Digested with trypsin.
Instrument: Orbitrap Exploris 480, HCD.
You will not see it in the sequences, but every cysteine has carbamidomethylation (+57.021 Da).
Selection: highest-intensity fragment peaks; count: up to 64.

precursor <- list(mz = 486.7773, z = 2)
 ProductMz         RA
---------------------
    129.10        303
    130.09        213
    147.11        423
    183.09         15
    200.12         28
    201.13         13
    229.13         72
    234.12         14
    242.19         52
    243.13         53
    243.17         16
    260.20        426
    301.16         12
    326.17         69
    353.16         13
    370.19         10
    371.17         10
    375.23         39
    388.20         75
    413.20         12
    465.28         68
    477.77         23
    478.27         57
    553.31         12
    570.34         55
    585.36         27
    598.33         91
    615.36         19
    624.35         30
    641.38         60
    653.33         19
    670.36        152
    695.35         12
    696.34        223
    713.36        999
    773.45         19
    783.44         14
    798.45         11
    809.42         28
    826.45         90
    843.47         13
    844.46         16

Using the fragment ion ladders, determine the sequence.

The precursor m/z of 486.7773 at charge 2+ translates to a neutral mass of 971.540 Da.

Stepping through the y ions from the C-terminus, beginning from water plus a proton (19.018):
y1 147.11: +128.09 = K
y2 260.20: +113.09 = L/I
y3 375.23: +115.03 = D
y5 585.36: +210.13 = a gap (could be L/I + P, in either order)
y7 773.45: +188.09 = a gap (could be S + T, in either order)
Mass difference, last y ion to MH+: 199.10 = a gap (could be A + Q, in either order)

b-ion series, N-terminus onward, starting at 1.007 (a proton):
b(n) 200.12: +199.11 = a gap (could be A + K, or A + Q, in either order)
b(n) 301.16: +101.04 = T
b(n) 388.20: +87.04 = S
b(n) 598.33: +210.13 = a gap (could be L/I + P, in either order)
b(n) 713.36: +115.03 = D
b(n) 826.45: +113.09 = L/I
Final b -> MH+ less water: 128.09 = K

That gives [199.11 Da]TS[210.13 Da]DLK; these steps do not settle the rest. Mass does not tell L from I, so L stands for either.

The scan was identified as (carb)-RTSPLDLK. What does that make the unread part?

- (carb)-R: calculated 199.107, observed 199.11
- PL: calculated 210.137, observed 210.13
Whole peptide: calculated 971.540 Da, measured 971.540.

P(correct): 90%
Matched peaks:
* 147.11 = y1
* 260.20 = y2
* 375.23 = y3
* 585.36 = y5
* 773.45 = y7
* 200.12 = b1
* 301.16 = b2
* 388.20 = b3
* 243.13 = b4 2+
* 598.33 = b5
* 713.36 = b6
* 826.45 = b7
* 129.10 = y1-H2O
* 130.09 = y1-NH3
* 242.19 = y2-H2O
* 243.17 = y2-NH3
* 370.19 = b3-H2O
* 371.17 = b3-NH3
* 234.12 = b4-H2O 2+
* 695.35 = b6-H2O
* 696.34 = b6-NH3
* 809.42 = b7-NH3
* 570.34 = a5
* 798.45 = a7
* 477.77 = prec-H2O 2+
* 478.27 = prec-NH3 2+
* 326.17 = PLD internal
* 413.20 = SPLD internal